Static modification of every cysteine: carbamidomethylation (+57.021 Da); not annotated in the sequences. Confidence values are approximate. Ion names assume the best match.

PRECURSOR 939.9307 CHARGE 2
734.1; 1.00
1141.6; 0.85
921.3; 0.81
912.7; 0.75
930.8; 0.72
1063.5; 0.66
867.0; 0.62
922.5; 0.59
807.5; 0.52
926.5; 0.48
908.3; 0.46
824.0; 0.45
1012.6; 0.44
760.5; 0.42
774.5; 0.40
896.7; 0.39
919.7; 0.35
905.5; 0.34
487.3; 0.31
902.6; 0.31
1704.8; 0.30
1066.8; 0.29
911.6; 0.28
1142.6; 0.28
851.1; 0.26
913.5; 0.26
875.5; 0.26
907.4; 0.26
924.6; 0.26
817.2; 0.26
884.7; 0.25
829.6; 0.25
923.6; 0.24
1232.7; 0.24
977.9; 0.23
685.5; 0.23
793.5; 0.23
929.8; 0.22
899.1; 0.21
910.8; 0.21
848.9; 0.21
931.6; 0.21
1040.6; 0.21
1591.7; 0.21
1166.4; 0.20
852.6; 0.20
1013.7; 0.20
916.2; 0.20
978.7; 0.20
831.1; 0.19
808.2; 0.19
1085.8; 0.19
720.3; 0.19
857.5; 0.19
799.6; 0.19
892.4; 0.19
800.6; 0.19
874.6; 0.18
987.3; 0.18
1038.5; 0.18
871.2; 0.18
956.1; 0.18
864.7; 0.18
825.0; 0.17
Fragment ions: 487.3 y4; 911.6 y7; 1012.6 y8; 1141.6 y9; 896.7 y15++; 1591.7 b14; 1704.8 b15; 720.3 b7-H2O; 930.8 precursor-H2O++; 1013.7 y8 13C; 1142.6 y9 13C
Best candidate: SAYDSTIETM(+15.99)NYAQIR [90%]
Modifications: oxidation on M10
Monoisotopic mass: 1877.8465 Da
Precursor mass error: +0.2 ppm
Bonds covered: 7 of 15
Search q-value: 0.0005
From protein: ATP-citrate synthase (ACLY, A0A3Q2KUC2)
Neutral mass: 1877.847 Da

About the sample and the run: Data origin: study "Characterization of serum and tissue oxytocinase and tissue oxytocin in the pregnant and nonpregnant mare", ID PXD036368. The sample derives from Equus caballus. Cleavage enzyme: trypsin. Data were collected on Orbitrap Fusion. Fragment tolerance: 0.5 m/z.